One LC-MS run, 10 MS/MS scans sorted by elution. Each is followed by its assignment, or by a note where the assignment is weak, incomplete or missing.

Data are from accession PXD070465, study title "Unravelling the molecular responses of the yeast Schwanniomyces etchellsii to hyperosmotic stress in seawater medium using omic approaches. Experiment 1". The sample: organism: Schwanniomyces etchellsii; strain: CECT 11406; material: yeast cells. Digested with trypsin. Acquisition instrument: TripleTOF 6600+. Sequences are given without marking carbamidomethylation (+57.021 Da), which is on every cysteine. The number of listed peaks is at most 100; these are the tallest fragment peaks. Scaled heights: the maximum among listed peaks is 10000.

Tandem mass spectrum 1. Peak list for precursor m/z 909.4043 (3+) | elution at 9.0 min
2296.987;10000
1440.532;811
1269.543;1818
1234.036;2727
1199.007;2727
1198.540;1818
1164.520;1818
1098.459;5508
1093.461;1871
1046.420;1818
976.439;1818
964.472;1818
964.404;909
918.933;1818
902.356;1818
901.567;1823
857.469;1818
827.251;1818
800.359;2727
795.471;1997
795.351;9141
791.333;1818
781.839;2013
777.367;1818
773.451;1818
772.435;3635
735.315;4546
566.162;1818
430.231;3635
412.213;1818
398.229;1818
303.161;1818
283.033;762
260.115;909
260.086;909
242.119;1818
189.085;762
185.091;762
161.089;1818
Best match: TSAAVTEDDVRSENSAEENSQETTR
Confidence: fairly confident, 90%
Mods: none; Explained intensity: 44%
Peak assignments: 2296.99 is y(20), 1098.46 is y(19)++, 430.23 is b(5), 1234.04 is y(22)++, 781.84 is b(15)++, 1093.46 is y(9), 161.09 is a(2), 412.21 is b(5)-H2O, 791.33 is y(14)++, 918.93 is y(16)++, 976.44 is y(17)++, 1164.52 is y(10), 1198.54 is y(21)++, 1269.54 is y(23)++, 189.09 is b(2)

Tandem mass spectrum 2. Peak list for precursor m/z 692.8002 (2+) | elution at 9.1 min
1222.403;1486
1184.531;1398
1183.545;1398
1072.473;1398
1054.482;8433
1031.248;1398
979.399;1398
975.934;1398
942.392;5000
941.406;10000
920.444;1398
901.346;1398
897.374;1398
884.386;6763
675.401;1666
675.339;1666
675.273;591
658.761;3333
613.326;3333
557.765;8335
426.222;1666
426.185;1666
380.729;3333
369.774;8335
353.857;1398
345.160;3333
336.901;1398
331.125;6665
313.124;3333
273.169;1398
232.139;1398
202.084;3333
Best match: NSELGSSEYGEGR
Confidence: fairly confident, 90%
Mods: none; Explained intensity: 38%
Peak assignments: 941.41 is y(9), 1054.48 is y(10), 884.39 is y(8), 331.13 is b(3), 202.08 is b(2), 232.14 is y(2), 1183.55 is y(11)

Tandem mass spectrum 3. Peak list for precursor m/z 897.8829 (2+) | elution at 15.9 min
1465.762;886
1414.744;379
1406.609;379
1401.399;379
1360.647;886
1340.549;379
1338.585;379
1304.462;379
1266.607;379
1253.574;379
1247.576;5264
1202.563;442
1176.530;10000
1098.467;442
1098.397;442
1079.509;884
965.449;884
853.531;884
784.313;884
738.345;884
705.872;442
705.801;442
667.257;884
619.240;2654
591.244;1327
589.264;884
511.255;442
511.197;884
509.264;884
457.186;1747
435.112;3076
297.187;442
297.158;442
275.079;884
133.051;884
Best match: CNCIAPGGIDGTEGMSR
Confidence: fairly confident, 90%
Mods: only the fixed ones; Explained intensity: 56%
Peak assignments: 1176.53 is y(12), 1247.58 is y(13), 435.11 is b(3), 619.24 is b(5), 1360.65 is y(14), 275.08 is b(2), 965.45 is y(9)

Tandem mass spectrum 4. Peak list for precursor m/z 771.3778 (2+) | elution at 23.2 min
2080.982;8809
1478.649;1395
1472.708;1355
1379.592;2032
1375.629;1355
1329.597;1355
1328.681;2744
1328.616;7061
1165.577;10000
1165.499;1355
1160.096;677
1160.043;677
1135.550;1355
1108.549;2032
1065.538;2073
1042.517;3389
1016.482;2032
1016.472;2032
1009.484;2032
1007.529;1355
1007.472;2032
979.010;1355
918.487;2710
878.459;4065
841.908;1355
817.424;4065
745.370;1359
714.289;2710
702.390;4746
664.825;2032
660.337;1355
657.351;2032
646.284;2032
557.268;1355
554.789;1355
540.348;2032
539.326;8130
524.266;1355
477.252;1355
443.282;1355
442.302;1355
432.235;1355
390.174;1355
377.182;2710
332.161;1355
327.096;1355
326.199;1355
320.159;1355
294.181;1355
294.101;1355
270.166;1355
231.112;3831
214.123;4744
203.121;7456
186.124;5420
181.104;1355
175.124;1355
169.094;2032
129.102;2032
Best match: NVYGTEVFELNEK
Confidence: fairly confident, 90%
Mods: none; Explained intensity: 31%
Peak assignments: 1165.58 is y(10), 1328.62 is y(11), 186.12 is a(2), 214.12 is b(2), 878.46 is y(7), 377.18 is b(3), 129.10 is y(1)-H2O, 646.28 is b(6)-H2O, 664.83 is y(11)++, 1108.55 is y(9), 320.16 is VYG internal, 554.79 is y(9)++, 1135.55 is b(10)-NH3
Likely also present: MVPSKPM(+15.99)CVEAFTDYPPLGR, 3+, precursor 771.04. Ions: 702.39 is y(6), 817.42 is y(7), 1065.54 is y(9), 2080.98 is y(18)

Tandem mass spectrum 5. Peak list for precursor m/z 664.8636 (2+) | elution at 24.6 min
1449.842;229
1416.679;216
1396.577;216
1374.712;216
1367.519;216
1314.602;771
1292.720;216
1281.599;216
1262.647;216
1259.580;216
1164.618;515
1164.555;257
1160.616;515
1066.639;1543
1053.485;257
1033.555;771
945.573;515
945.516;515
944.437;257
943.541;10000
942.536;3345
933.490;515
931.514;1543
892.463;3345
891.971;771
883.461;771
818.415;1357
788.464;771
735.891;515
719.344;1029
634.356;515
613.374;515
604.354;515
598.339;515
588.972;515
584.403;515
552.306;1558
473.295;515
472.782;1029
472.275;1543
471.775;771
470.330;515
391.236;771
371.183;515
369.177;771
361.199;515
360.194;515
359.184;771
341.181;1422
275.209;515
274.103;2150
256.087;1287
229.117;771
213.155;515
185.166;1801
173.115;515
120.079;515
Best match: EGSIPGAINVPFK
Confidence: fairly confident, 90%
Mods: none; Explained intensity: 19%
Peak assignments: 942.54 is y(9), 274.10 is b(3), 369.18 is b(4)-H2O, 391.24 is y(3), 471.78 is y(9)++, 788.46 is y(7), 120.08 is imm F, 604.35 is y(5), 1164.62 is b(12)-H2O

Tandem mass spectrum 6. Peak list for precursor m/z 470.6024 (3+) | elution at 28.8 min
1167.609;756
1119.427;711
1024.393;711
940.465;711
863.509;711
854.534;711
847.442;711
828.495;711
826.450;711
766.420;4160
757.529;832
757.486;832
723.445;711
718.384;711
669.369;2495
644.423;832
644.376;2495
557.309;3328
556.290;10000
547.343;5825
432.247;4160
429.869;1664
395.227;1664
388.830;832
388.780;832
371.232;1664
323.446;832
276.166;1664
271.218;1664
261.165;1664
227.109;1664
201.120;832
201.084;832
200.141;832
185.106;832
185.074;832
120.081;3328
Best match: GKIFTPPISFFR
Confidence: fairly confident, 90%
Mods: none; Explained intensity: 46%
Peak assignments: 556.29 is y(4), 432.25 is y(7)++, 766.42 is y(6), 120.08 is imm F, 644.38 is b(6), 669.37 is y(5), 271.22 is a(3), 395.23 is PPIS internal

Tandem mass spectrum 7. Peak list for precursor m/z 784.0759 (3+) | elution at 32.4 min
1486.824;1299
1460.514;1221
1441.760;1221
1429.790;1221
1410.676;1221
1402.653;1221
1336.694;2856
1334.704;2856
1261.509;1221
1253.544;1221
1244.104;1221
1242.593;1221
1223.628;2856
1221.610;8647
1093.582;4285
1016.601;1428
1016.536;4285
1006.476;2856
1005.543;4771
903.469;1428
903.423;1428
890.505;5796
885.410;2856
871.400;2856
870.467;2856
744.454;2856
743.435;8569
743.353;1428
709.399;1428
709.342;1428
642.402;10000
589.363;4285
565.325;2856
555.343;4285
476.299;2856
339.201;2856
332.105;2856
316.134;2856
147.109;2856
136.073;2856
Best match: IAATSETTQLLSEDFTSPLVAR
Confidence: fairly confident, 90%
Mods: none; Explained intensity: 41%
Peak assignments: 642.40 is y(6), 1221.61 is y(11), 743.44 is y(7), 890.51 is y(8), 1005.54 is y(9), 1016.54 is b(10), 339.20 is b(4)-H2O, 1334.70 is y(12), 1429.79 is y(13)-H2O

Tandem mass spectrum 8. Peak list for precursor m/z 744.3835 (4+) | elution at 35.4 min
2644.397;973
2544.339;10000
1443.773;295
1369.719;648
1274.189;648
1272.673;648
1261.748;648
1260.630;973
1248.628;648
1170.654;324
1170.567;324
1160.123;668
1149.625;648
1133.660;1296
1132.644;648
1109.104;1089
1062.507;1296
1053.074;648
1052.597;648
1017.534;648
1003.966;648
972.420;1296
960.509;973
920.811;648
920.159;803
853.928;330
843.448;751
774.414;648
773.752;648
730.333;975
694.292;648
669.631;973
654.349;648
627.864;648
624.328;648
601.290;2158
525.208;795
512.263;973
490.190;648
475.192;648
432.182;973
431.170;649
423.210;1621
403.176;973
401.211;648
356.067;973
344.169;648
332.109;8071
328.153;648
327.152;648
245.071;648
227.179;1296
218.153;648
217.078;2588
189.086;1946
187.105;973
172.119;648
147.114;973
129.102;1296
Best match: SEDVPETIATLKETLTALEGKQDEQTK
Confidence: tentative, 60%
Peak assignments: 2544.34 is y(23), 332.11 is b(3), 217.08 is b(2), 189.09 is a(2), 129.10 is y(1)-H2O, 1062.51 is y(9), 1109.10 is y(20)++, 730.33 is y(6)-H2O, 147.11 is y(1), 920.16 is y(25)+++, 328.15 is PET internal, 1272.67 is y(23)++

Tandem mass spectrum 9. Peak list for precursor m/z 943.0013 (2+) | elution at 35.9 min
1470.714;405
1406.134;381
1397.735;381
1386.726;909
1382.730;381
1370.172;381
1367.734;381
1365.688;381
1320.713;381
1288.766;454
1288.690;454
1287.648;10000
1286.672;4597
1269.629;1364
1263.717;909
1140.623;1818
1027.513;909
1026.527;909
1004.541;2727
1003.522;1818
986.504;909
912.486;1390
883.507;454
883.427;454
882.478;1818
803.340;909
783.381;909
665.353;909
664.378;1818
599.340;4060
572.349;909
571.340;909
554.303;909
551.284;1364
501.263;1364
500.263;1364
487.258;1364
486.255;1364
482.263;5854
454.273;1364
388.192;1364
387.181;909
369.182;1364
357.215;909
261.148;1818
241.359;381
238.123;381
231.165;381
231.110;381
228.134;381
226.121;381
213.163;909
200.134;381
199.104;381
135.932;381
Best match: VIESAVPGEPGILFTNIE
Confidence: tentative, 60%
Peak assignments: 482.26 is b(5)-H2O, 1286.67 is y(12), 599.34 is b(6), 261.15 is y(2), 882.48 is b(9), 500.26 is b(5), 551.28 is PGEPGI internal, 1269.63 is y(12)-NH3, 213.16 is b(2), 986.50 is y(9)-NH3, 1367.73 is y(13)-H2O

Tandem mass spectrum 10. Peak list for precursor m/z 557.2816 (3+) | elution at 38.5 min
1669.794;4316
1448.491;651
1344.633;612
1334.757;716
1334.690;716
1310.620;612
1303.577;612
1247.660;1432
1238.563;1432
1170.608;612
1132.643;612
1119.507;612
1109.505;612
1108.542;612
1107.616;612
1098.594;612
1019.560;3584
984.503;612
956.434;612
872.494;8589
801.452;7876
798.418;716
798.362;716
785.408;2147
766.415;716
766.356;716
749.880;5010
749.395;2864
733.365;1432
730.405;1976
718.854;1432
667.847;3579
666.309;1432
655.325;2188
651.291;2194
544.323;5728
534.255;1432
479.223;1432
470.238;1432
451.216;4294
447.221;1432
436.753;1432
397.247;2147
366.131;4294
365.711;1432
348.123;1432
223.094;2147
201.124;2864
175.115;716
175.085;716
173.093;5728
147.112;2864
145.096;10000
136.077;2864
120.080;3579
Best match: TAYSDIFAAWFHIK
Confidence: confident, 99%
Mods: none; Explained intensity: 58%
Peak assignments: 145.10 is a(2), 872.49 is y(7), 801.45 is y(6), 173.09 is b(2), 544.32 is y(4), 366.13 is YSD internal, 1019.56 is y(8), 120.08 is imm F, 667.85 is y(11)++, 136.08 is imm Y, 147.11 is y(1), 749.40 is y(12)++, 651.29 is b(6), 730.41 is y(5), 365.71 is y(5)++, 1247.66 is y(10), 798.36 is b(7), 1334.69 is y(11), 1132.64 is y(9)